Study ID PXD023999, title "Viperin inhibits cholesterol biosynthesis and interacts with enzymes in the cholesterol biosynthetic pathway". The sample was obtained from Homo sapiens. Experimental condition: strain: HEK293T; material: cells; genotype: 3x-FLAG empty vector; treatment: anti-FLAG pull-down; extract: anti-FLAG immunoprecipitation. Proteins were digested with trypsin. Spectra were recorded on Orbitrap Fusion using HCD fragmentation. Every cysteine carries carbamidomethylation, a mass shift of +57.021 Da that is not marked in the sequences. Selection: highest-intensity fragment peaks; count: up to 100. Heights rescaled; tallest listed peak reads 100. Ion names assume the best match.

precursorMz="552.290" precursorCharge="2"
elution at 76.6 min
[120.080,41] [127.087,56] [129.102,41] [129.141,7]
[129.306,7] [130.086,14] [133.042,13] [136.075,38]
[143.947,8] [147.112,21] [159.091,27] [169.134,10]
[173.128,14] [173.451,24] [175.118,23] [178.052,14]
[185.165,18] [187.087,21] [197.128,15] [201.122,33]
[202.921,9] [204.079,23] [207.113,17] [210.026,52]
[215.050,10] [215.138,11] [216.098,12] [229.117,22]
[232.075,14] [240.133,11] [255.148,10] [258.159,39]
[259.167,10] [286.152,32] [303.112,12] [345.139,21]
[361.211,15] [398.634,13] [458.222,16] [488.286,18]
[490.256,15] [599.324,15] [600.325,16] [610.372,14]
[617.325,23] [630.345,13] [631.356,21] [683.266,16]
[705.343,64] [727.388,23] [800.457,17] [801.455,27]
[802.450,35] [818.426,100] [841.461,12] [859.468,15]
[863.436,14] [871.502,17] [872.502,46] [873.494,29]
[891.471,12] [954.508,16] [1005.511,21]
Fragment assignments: 147.112: y1+ +K, 361.211: y3+ +VD, 490.256: y4+ +E, 705.343: y6+ +SQ, 818.426: y7+ +L, 286.152: b2+ +VW, 129.102: y1-H2O+, 130.086: y1-NH3+, 258.159: a2+, 345.139: int(SQE), 458.222: int(LSQE), 159.091: Imm-W
Putative peptide: VWLSQEVDK
Estimated confidence: confident
Mods: none; Share of listed intensity explained: 29%; Source protein: Sperm-associated antigen 5 (SPAG5, Q96R06); Protein positions: 1113-1121; Order not shown by the fragments: V1-W2, S4-Q5, V7-D8